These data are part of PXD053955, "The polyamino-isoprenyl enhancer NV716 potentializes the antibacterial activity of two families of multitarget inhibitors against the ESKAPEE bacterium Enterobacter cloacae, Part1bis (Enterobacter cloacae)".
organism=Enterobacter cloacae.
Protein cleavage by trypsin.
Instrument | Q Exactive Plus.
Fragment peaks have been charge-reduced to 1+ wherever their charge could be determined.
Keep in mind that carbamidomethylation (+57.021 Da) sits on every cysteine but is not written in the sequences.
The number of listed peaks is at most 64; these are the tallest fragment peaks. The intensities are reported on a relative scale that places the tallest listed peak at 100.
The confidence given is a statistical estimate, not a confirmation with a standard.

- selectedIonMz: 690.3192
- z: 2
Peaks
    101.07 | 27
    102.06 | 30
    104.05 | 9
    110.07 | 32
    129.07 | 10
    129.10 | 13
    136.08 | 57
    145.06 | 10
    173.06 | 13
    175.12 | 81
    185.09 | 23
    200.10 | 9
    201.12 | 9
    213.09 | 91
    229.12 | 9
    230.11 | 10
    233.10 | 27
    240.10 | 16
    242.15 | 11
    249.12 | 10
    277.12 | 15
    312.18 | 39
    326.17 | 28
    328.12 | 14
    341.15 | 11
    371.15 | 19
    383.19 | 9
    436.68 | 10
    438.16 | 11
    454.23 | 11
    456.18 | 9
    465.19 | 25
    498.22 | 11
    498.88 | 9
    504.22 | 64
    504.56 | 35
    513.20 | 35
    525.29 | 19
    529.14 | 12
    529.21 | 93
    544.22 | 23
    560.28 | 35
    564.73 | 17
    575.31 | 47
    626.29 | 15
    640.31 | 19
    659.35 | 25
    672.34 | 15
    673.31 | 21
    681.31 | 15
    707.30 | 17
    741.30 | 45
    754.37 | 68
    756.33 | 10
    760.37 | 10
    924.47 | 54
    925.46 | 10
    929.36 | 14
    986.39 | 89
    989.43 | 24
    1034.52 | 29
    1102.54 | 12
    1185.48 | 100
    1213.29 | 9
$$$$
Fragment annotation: 175.12 (y1 +R); 312.18 (y2 +H); 525.29 (y4 +NV); 754.37 (y6 +ND); 924.47 (y8 +GL); 328.12 (b3 +[-17.0265]-QSE); 456.18 (b4 +Q); 513.20 (b5 +G); 626.29 (b6 +L); 454.23 (y8-17^2); 1034.52 (y9-18); 438.16 (b4-18); 681.31 (prec-18^2); 101.07 (Q immonium); 102.06 (E immonium); 110.07 (H immonium)
ID: [-17.0265]-QSEQGLNDNVHR
Chance of being right: 0.99
Elemental formula: C55H86N20O22; Error: +0.9 ppm; Matched intensity: 29%; Protein: Diguanylate cyclase DosC (HWQ14_11805, A0A7H8UEC6); Protein positions: 254-265; Neutral mass: 1378.624 Da; Order not shown by the fragments: Q1-E3, N7-D8, N9-V10